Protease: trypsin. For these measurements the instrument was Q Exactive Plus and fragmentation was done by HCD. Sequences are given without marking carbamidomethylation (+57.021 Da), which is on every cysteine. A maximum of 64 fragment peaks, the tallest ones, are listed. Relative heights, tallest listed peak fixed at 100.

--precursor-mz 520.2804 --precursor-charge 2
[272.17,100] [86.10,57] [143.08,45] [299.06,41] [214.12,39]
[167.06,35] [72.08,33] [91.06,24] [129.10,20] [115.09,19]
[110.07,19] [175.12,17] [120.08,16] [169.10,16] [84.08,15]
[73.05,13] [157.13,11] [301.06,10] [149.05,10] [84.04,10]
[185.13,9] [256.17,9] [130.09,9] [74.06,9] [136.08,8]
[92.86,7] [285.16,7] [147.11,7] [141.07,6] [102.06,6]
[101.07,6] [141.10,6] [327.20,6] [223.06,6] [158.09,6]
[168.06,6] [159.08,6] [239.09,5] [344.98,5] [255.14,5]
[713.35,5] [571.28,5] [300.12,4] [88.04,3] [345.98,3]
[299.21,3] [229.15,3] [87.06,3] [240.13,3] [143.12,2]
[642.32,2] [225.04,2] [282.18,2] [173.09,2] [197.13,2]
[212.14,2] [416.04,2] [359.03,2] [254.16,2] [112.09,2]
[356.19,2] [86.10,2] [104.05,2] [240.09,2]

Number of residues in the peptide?
The peptide has 11 residues.

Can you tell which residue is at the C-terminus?
Arginine, symbol R.

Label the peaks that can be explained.
86.10 Imm-L/I, 88.04 Imm-D, 112.09 Imm-R-17, 115.09 a2, 141.10 internal-AP-28, 143.08 b2, 157.13 internal-AL-28, 158.09 y1-17, 169.10 internal-AP, 175.12 y1, 185.13 internal-AL, 214.12 b3, 240.13 internal-AAP, 254.16 y2-18, 255.14 y2-17, 256.17 internal-AAL, 272.17 y2, 299.21 a4, 300.12 internal-PSD, 327.20 b4, 571.28 y5, 642.32 y6, 713.35 y7

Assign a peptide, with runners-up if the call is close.
AAALAAPSDPR
Match confidence: 0.99
Lower-ranked matches: none close